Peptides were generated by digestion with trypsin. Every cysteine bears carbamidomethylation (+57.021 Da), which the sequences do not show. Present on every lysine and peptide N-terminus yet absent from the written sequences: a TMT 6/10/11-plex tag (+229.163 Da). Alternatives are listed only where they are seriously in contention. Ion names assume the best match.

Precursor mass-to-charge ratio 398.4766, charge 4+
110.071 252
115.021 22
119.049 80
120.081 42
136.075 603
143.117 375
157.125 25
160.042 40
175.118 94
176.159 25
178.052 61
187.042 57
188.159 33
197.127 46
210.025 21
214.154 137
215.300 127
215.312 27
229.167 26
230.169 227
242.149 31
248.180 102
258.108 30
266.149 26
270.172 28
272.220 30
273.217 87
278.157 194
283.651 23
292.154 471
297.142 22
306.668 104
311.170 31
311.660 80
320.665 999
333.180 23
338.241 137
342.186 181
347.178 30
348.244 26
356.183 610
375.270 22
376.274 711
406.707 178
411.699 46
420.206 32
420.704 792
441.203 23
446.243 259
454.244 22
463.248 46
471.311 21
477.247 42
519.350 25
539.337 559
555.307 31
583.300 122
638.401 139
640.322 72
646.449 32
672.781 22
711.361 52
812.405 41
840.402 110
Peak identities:
y1 +K	376.274
y2 +Y	539.337
y2²⁺	270.172
y3 +V	638.401
b2 +TD	446.243
b3 +H	583.300
b3²⁺	292.154
b4 +G	640.322
b4²⁺	320.665
b5 +A	711.361
b5²⁺	356.183
b6 +E	840.402
b6²⁺	420.704
b7²⁺ +I	477.247
b4-H2O²⁺	311.660
b5-H2O²⁺	347.178
b6-H2O²⁺	411.699
a3	555.307
a6	812.405
GAE internal	258.108
imm(H)	110.071
imm(Y)	136.075
whole tag	230.169
Proposed peptide: TDHGAEIVYK
How sure: 0.99
Also possible: -
PTMs: only the fixed ones; Calculated monoisotopic mass: 1589.8819 Da; Bonds covered: 8 of 9; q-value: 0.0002; Source protein: Microtubule-associated protein tau (MAPT, P10636); Position in protein: 703-712; Protein's organism: Homo sapiens; Order taken from the database: T1-D2